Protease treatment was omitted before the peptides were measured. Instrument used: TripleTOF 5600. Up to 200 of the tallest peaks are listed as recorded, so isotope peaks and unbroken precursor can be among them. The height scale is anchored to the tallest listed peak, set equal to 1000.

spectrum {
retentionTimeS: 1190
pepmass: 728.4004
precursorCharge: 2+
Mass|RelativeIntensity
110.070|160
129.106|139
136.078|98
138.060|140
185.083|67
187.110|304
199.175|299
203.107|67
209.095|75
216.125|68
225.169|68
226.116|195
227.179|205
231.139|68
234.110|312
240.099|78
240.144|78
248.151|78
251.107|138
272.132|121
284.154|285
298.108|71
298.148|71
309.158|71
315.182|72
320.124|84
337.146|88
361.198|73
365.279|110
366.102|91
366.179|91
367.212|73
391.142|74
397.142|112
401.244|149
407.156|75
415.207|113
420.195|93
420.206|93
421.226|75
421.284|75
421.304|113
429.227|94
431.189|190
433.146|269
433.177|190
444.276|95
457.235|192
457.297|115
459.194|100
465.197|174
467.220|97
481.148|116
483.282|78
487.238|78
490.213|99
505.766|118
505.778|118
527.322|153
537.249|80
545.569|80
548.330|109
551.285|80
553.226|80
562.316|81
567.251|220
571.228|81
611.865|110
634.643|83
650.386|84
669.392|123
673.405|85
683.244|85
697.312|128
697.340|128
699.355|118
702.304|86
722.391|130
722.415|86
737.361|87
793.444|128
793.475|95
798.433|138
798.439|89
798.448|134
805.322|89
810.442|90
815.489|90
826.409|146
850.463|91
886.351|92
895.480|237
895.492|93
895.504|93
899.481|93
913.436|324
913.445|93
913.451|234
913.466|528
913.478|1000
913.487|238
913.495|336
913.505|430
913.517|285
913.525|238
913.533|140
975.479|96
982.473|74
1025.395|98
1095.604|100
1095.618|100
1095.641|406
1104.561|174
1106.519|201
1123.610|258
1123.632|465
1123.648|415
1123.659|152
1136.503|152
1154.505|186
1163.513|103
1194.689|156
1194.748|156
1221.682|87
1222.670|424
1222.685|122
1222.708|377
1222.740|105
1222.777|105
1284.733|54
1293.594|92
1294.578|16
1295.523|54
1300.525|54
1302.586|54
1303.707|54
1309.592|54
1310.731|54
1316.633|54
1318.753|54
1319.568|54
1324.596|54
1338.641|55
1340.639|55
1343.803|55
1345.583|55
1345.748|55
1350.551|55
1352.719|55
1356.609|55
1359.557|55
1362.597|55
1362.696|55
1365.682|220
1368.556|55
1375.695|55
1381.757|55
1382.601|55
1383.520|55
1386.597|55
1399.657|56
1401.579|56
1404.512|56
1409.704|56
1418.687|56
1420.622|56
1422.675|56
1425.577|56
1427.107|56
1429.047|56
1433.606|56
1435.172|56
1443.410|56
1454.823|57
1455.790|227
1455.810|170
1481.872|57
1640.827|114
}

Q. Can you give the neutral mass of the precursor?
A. Neutral mass = 2 × (m/z − 1.00728) = 1454.786 Da.

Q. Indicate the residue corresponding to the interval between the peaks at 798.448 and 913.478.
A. Gap: 115.030 | Match: aspartate (D) | Residue mass: 115.027

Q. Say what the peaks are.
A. 234.11 y2, 527.32 b5, 669.39 b7, 798.45 b8, 913.48 b9, 457.24 b9²⁺, 505.77 b10²⁺, 1123.61 b11, 562.32 b11²⁺, 1222.69 b12, 429.23 y4-NH3, 895.48 b9-H2O, 1095.62 a11, 1194.69 a12, 1455.79 precursor

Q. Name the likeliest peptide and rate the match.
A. AVRLSAAEDPLVQS
Certainty: 99%

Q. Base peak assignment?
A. The peak at m/z 913.478 belongs to b9, i.e. the first 9 residues (AVRLSAAED), charge 1+.

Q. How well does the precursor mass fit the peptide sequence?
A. The deviation from the calculated m/z of 728.3937 is +9.2 ppm.

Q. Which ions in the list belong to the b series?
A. b5, b7, b8, b9, b10, b11 and b12.